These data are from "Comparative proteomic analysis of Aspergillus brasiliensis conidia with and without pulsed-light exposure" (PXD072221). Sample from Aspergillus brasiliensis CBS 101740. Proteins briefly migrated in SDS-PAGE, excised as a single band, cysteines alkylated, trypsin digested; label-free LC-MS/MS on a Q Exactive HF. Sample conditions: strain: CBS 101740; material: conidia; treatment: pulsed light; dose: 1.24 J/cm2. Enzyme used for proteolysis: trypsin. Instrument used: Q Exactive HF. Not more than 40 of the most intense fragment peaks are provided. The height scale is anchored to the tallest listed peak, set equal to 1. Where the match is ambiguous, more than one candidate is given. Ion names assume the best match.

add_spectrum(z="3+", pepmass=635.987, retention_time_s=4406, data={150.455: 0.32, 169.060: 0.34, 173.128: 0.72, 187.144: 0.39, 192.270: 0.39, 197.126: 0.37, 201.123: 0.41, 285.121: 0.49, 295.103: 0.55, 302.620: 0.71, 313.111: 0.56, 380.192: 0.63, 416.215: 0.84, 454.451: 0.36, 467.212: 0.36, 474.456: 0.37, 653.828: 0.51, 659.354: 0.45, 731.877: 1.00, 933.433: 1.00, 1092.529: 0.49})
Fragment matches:
  416.215 y4
  1092.529 y10
  653.828 y12^2 +TL
  731.877 y14^2 +GV
  169.060 b2-18
  313.111 b4-18
  933.433 b10-18
  173.128 internal SI-28
  201.123 internal SI
Interpretation: EGGSIGVTLDIQNALGPDK, carrying a sodium ion in place of a proton (+21.982 Da) at an undetermined site 0.40; or something unlisted 0.60
Observed mass: 1904.939 Da